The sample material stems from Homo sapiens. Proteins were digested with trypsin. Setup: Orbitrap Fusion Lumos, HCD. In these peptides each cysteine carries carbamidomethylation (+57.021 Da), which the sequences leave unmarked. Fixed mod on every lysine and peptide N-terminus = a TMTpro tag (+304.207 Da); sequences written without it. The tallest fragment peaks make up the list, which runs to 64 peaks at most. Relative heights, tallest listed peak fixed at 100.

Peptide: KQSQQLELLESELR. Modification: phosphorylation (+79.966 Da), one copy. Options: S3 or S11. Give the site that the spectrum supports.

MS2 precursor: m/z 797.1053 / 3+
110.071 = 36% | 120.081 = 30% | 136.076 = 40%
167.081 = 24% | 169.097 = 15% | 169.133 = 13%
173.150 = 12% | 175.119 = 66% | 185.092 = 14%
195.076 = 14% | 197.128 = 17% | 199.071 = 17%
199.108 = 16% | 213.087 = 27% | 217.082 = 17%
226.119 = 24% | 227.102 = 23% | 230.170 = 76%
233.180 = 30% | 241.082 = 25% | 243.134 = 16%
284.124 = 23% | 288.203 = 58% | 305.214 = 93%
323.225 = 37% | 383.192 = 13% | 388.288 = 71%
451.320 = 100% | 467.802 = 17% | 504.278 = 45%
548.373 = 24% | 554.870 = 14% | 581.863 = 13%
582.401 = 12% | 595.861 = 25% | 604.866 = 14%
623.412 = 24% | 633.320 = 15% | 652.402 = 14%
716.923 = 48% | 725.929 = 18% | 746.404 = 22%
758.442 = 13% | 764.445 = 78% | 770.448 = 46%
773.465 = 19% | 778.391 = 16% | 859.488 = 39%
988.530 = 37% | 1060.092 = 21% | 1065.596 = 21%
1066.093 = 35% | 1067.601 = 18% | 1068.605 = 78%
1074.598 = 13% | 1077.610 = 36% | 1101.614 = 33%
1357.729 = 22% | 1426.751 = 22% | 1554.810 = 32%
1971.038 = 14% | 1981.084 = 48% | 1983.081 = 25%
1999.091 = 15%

The site that agrees with y4 at 504.278, y7 at 859.488 and y8 at 988.530 is S3 and not S11. The site turns out to be S3: KQS(+79.97)QQLELLESELR.

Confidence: almost certain
Identified fragments:
  175.119 y1
  288.203 y2
  305.214 tag ion
  467.802 b3-H3PO4++
  504.278 y4
  595.861 b5-H3PO4++
  633.320 y5
  652.402 b6-H3PO4++
  716.923 b7-H3PO4++
  746.404 y6
  764.445 precursor-H3PO4+++
  773.465 b8-H3PO4++
  859.488 y7
  988.530 y8
  1101.614 y9
  1357.729 y11
  1426.751 y12-H3PO4
  1554.810 y13-H3PO4